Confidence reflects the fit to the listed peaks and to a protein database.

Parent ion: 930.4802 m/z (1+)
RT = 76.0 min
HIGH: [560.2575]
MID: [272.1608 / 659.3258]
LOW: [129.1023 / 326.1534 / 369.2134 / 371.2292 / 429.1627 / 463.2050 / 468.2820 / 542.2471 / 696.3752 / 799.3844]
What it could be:
- TAVVPPMCL (99%)
Elemental formula: C41H71N9O11S2
Calculated mass: 929.4714 Da
Backbone bonds with an ion: 5 of 8
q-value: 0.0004
From protein: 2-hydroxyacyl-CoA lyase 1 (HACL1, Q9UJ83)
Location: 504-512
Species: Homo sapiens
Measured neutral mass: 929.473 Da
Residues whose order the peaks leave open: T1-V3, P6-M7
Fragment assignments: y4 463.21, y5 560.26, y6 659.33, b3 272.16, b4 371.23, b5 468.28, b7 696.38, b8 799.38, int PPM 326.15, int PPMC 429.16

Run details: The study's record names Homo sapiens and Human immunodeficiency virus 1. Recorded for this sample: strain: CD4.221-C*12:02; material: B lymphoblastoid cells; treatment: HIV-1 NL4-3 PolV472A infection; genotype: virus Pol V472A mutant; time: 3 days post infection; extract: HLA class I peptides (W6/32 immunoprecipitation); fraction: even fraction pool. The peptides were not produced by a protease digestion step. Instrument of acquisition: Q Exactive HF.